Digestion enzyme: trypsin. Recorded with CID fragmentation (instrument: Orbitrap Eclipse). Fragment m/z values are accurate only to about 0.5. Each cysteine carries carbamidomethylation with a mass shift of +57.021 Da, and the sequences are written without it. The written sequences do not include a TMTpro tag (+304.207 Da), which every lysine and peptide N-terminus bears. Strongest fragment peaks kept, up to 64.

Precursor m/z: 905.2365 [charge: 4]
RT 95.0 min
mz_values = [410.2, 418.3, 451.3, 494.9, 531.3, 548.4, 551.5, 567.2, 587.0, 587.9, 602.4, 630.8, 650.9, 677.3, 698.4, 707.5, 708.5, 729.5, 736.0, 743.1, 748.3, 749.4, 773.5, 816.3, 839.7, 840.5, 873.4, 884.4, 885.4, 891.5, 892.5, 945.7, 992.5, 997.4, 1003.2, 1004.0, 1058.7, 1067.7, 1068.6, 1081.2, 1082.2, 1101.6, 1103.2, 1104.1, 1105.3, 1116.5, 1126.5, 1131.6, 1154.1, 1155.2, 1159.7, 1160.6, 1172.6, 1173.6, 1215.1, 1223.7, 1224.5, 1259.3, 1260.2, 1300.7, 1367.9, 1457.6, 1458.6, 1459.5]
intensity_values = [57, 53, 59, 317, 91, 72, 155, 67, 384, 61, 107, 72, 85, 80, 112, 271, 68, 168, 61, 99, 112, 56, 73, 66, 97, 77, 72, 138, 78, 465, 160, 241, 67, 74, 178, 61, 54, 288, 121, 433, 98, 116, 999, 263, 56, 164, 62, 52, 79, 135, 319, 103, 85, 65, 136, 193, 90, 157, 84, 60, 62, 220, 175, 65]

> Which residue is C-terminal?
It is arginine (R).

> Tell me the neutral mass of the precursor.
(m/z − 1.00728) × 4 = 3616.917 Da.

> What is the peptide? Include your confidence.
LLASSDPLAQIAEDKPYAELWMGTHPR
Probability: 99%

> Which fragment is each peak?
418.3: b1+
494.9: b7++
531.3: b2+
551.5: b8++
567.2: y5+
587.0: b9++
602.4: b3+
630.8: y13+++
650.9: b10++
698.4: y6+
707.5: b11++
729.5: y12++
743.1: b12++
773.5: y17+++
816.3: y18+++
873.4: b6-H2O+
884.4: y7+
885.4: y7+ isotope
891.5: b6+
892.5: b6+ isotope
945.7: y13++
997.4: y8+
1003.2: y14++
1058.7: y15-H2O++
1067.7: y15++ or y26+++
1081.2: b15++
1101.6: b8+
1103.2: y16++
1116.5: b25+++
1126.5: y9+
1159.7: y17++
1172.6: b9+
1173.6: b9+ isotope
1223.7: y18++
1259.3: y19++
1300.7: b10+
1367.9: b20++
1457.6: y12+
1458.6: y12+ isotope